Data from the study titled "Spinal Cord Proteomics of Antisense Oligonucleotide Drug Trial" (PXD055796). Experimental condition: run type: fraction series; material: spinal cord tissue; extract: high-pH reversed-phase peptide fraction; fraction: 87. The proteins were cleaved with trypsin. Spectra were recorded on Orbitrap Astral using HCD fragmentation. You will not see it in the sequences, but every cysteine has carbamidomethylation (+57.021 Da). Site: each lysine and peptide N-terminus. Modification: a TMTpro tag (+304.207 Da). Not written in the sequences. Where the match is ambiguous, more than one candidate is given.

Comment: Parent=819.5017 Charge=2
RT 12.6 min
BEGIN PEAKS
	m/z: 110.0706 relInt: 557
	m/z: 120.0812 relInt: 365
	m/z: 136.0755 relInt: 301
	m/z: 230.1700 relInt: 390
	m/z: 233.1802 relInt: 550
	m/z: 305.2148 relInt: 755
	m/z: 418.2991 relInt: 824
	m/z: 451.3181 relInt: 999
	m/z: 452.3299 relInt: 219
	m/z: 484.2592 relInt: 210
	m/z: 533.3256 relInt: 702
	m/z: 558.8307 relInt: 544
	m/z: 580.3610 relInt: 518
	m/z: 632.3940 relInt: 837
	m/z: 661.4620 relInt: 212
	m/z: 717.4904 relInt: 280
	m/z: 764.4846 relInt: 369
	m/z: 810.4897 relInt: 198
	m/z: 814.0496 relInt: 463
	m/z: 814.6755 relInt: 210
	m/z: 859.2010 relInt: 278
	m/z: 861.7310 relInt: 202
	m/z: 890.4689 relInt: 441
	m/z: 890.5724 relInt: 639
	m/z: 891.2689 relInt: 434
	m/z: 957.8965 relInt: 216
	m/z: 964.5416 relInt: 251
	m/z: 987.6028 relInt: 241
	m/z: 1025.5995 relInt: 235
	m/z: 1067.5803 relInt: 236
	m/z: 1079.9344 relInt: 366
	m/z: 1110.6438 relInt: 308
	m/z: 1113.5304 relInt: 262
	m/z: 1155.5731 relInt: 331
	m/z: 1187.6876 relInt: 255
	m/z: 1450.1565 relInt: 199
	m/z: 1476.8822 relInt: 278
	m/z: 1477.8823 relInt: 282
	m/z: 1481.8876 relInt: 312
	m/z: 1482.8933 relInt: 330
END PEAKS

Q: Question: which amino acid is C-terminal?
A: Lysine (K).

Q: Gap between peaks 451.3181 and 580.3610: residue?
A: The gap comes to 129.0429. The residue that fits is glutamate (E), residue mass 129.0426.

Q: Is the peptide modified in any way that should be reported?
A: Modifications to report: none.

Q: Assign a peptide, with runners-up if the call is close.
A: LDVLELAEK
Assignment confidence: 0.99
Alternatives: none

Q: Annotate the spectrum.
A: 451.3181 -> y_1 | 580.3610 -> y_2 | 764.4846 -> y_4 | 418.2991 -> b_1 | 533.3256 -> b_2 | 632.3940 -> b_3 | 987.6028 -> b_6 | 1187.6876 -> b_8 | 810.4897 -> parent-H2O++ | 305.2148 -> intact tag